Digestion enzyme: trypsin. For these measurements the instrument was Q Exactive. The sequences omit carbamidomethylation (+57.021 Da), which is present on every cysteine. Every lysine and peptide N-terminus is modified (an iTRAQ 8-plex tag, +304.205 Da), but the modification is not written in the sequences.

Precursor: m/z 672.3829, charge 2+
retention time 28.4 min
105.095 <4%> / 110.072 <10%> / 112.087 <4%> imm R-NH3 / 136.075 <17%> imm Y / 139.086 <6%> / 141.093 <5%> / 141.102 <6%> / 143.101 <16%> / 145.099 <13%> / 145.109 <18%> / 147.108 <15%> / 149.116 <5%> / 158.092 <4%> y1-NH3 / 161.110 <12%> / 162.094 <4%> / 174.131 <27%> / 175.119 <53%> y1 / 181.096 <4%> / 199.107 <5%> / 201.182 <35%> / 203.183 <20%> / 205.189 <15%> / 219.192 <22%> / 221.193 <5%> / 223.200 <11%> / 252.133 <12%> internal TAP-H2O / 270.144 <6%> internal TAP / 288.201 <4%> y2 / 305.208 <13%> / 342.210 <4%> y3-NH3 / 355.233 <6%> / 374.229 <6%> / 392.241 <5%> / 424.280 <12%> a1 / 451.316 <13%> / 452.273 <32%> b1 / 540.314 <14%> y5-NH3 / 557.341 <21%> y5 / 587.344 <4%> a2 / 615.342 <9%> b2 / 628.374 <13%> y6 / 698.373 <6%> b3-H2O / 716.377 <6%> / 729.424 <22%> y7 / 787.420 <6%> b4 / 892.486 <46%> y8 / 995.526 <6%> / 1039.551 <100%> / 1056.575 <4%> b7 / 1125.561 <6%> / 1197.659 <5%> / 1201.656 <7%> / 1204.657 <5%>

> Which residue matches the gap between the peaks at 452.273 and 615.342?
Peak-to-peak difference 163.069; matches tyrosine (Y), residue mass 163.063.

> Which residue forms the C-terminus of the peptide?
Arginine, symbol R.

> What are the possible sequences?
FYTAPTAIR
Conf.: 0.99